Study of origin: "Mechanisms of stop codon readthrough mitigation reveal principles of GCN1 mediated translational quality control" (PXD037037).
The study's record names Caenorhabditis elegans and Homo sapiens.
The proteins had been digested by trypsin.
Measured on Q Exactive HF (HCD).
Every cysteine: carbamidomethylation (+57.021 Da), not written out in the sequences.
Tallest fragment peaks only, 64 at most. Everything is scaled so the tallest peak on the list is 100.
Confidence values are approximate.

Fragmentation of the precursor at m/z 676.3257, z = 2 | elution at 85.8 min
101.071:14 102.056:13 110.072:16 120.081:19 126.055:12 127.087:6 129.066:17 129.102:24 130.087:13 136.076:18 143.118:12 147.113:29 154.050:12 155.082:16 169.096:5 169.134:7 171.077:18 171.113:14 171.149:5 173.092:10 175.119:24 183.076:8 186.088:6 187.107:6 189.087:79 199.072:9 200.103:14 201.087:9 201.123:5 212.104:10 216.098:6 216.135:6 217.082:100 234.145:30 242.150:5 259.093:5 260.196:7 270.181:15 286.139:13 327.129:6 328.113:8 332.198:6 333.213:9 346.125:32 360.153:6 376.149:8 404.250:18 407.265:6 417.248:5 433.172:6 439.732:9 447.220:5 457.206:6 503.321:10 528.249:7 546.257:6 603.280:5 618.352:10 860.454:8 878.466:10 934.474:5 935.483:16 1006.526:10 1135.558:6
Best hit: SEEAGP(+15.99)FDVAVSK [75%]; else other [25%]
Neutral mass: 1350.637 Da
Identified fragments: y(1) at 147.113; y(2) at 234.145; y(3) at 333.213; y(4) at 404.250; y(5) at 503.321; y(6) at 618.352; y(8) at 878.466; y(8)++ at 439.732; y(9) at 935.483; y(10) at 1006.526; y(11) at 1135.558; b(2) at 217.082; b(3) at 346.125; y(1)-H2O at 129.102; y(1)-NH3 at 130.087; y(2)-H2O at 216.135; y(8)-H2O at 860.454; b(2)-H2O at 199.072; b(3)-H2O at 328.113; a(2) at 189.087; internal AG-CO at 101.071; internal AG at 129.066; internal VA-CO at 143.118; internal VS-H2O at 169.096; internal GP(+15.99) at 171.077; internal VA at 171.113; internal EA-CO at 173.092; internal EA-H2O at 183.076; internal VS at 187.107; internal EA at 201.087; internal EE at 259.093; internal VAV at 270.181; internal DVA at 286.139; internal P(+15.99)FD at 376.149; internal GP(+15.99)FD at 433.172; internal P(+15.99)FDVA at 546.257; Imm-E at 102.056; Imm-F at 120.081